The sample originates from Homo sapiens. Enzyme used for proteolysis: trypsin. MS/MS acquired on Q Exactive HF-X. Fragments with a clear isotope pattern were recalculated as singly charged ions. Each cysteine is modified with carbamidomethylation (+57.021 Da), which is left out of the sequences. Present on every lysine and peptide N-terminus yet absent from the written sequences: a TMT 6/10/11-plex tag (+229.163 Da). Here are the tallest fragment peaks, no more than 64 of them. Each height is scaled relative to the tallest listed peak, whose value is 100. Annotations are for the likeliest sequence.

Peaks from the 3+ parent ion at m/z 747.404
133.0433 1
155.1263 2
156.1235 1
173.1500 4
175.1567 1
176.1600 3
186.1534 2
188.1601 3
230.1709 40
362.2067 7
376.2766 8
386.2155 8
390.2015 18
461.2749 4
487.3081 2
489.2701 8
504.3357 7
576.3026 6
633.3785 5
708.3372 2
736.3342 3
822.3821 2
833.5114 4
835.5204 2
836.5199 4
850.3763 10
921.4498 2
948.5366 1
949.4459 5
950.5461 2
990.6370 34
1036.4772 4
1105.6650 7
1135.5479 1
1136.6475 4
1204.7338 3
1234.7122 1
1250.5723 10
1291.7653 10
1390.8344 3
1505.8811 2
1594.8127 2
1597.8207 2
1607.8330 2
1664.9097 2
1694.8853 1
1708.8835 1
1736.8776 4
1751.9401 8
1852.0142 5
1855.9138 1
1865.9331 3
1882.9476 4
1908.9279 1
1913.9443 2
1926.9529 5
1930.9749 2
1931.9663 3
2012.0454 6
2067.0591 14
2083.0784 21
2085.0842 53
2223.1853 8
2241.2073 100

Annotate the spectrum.
  133.0433 immonium C(cam)
  230.1709 intact tag
  362.2067 a1
  376.2766 y1
  390.2015 b1
  461.2749 a2
  487.3081 y2-NH3
  489.2701 b2
  504.3357 y2
  576.3026 b3
  633.3785 y3
  708.3372 a4
  736.3342 b4
  822.3821 a5
  850.3763 b5
  921.4498 a6
  949.4459 b6
  990.6370 y4
  1036.4772 b7
  1105.6650 y5
  1135.5479 b8
  1204.7338 y6
  1250.5723 b9
  1291.7653 y7
  1390.8344 y8
  1607.8330 b10
  1664.9097 y10
  1708.8835 a11
  1736.8776 b11
  1751.9401 y11

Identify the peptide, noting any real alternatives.
CVSCNVSVDKEQK
P(correct): 99%

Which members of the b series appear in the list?
b1, b2, b3, b4, b5, b6, b7, b8, b9, b10 and b11.